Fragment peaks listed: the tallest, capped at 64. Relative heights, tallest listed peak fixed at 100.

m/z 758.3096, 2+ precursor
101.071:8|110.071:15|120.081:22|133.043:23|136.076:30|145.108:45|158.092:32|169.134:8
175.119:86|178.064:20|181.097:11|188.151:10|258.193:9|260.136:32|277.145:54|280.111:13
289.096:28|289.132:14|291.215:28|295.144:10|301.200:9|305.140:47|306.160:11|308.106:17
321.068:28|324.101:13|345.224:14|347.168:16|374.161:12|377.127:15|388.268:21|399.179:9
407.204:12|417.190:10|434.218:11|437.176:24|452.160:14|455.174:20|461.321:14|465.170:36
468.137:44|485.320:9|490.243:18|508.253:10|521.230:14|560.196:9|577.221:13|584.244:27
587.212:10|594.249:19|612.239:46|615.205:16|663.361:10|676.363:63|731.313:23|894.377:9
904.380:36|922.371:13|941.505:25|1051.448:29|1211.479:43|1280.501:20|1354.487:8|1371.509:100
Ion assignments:
- 175.12: y1
- 277.15: a1
- 305.14: b1
- 612.24: b3
- 145.11: intact tag
- 1211.48: y8
- 465.17: b2
- 904.38: y6
- 158.09: y1-NH3
- 136.08: imm. Y
- 1051.45: y7
- 289.10: int C(+57.02)Q
- 584.24: a3
- 437.18: a2
- 133.04: imm. C(cam)
- 120.08: imm. F
- 455.17: int C(+57.02)FF
- 594.25: y4
- 308.11: int C(+57.02)F
- 289.13: y2-NH3
- 452.16: int YC(+57.02)Q
- 324.10: int YC(+57.02)
- 280.11: int C(+57.02)F-CO
- 577.22: y4-NH3
- 922.37: b5
- 434.22: y3
- 306.16: y2
- 295.14: int FF
- 417.19: y3-NH3
- 894.38: a5
- 101.07: imm. Q
Best match: (+144.10)-C(+57.02)C(+57.02)FFYC(+57.02)QMR
Match probability: 99%
Close rivals: none in contention
Modified residues: an iTRAQ 4-plex tag on the N-terminus, carbamidomethylation on C1, carbamidomethylation on C2 and carbamidomethylation on C6 | Formula: C62[13C]3H94N17[15N]O16S4 | Calculated monoisotopic mass: 1514.6049 Da | Precursor mass error: -0.2 ppm | Share of listed intensity explained: 55% | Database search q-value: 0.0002 | Source protein: WAP four-disulfide core domain protein 15B (Wfdc15b, Q9JHY4) | Taxon: Mus musculus | Measured neutral mass: 1514.605 Da | Residues whose order the peaks leave open: F4-Y5

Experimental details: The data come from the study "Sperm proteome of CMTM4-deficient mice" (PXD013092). The biological source of the sample is Mus musculus. Conditions of this sample: material: sperm; itraq mix: Cmtm4 knockout and wild type. Protease for the digest: trypsin. Instrument used: Q Exactive.